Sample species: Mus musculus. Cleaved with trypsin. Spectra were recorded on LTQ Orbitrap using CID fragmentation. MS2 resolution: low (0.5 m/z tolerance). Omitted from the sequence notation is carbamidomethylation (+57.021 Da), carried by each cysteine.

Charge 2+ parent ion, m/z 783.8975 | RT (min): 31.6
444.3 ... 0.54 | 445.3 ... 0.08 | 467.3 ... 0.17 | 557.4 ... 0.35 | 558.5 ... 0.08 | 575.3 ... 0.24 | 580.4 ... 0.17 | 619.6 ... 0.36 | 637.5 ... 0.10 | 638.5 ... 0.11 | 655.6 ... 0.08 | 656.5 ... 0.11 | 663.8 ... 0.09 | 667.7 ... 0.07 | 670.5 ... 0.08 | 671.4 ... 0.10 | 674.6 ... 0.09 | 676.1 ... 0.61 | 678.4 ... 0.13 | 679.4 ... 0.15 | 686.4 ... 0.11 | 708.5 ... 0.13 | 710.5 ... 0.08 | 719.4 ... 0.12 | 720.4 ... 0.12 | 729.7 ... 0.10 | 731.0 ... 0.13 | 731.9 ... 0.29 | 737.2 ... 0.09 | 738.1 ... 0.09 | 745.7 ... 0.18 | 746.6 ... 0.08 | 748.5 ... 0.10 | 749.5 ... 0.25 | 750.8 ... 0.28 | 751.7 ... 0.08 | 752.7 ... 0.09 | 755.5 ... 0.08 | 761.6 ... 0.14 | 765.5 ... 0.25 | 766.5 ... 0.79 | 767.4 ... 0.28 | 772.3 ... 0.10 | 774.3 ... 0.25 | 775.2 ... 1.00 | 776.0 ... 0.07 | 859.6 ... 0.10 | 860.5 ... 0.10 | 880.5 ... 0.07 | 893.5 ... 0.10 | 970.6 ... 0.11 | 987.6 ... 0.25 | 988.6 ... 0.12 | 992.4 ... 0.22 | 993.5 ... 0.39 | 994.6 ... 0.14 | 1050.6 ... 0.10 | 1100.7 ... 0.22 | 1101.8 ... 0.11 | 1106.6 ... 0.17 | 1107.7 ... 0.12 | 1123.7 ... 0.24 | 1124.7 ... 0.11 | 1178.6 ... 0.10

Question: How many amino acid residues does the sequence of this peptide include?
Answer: It contains 14 residues.

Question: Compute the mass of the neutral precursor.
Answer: 1565.780 Da, from (m/z − 1.00728) × 2.

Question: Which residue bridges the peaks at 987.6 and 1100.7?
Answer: The residue matching the gap of 113.1 is leucine or isoleucine (L/I), residue mass 113.1.

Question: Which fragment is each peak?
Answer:
| m/z | ion |
|---|---|
| 775.2 | precursor-H2O²⁺ |
| 676.1 | y12²⁺ |
| 619.6 | y11²⁺ |
| 557.4 | y5-H2O |
| 987.6 | y9 |
| 575.3 | y5 |
| 1100.7 | y10 |
| 992.4 | b9 |
| 580.4 | b5 |
| 467.3 | b4 |
| 708.5 | b6 |
| 988.6 | y9 M+1 |
| 1101.8 | y10 M+1 |
| 893.5 | b8 |
| 1178.6 | b11 |
| 859.6 | y8 |
| 674.6 | y6 |
| 558.5 | y5-H2O M+1 |

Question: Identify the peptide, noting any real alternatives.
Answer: SELHIQNAVGENQK - confident

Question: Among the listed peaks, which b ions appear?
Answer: b4, b5, b6, b8, b9 and b11.

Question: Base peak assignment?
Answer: At m/z 775.2: precursor-H2O²⁺, corresponding to the whole peptide after loss of water.